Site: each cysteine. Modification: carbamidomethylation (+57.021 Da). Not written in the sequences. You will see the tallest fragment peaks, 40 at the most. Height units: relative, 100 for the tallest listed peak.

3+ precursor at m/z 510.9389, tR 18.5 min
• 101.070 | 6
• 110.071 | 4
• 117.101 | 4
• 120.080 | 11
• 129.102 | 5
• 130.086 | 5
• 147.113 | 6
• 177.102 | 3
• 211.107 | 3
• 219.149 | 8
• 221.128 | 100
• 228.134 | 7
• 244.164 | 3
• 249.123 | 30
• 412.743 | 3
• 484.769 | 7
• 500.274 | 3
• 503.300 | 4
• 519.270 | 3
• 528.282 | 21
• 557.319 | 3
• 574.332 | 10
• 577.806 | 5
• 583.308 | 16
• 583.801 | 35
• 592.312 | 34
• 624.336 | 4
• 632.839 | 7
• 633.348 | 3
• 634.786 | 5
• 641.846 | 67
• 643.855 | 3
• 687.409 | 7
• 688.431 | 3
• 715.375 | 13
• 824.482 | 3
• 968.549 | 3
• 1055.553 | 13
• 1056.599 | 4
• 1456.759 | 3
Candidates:
* TFVQSGSHLAAREK: confident, 99%
PTMs: none | Chemical formula: C66H107N21O21 | Monoisotopic mass: 1529.7950 Da | Matched intensity: 88% | Neutral mass: 1529.795 Da
Fragment matches:
mz,ion
221.128,a2
641.846,y12^2+
583.801,y11-17^2+
592.312,y11^2+
249.123,b2
528.282,y10^2+
583.308,y11-18^2+
1055.553,y10
715.375,y13^2+
120.080,immonium F
574.332,y5
632.839,y12-18^2+
484.769,y9^2+
228.134,int(VQ)
687.409,y6
101.070,immonium Q
147.113,y1
129.102,y1-18
130.086,y1-17
110.071,immonium H
503.300,y4
519.270,y10-18^2+
824.482,y7
412.743,y7^2+

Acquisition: Sampled organism(s): Homo sapiens. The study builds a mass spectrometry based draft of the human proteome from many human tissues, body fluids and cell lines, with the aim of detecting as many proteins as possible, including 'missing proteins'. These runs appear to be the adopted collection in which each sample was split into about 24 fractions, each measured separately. Fragmentation was done with HCD.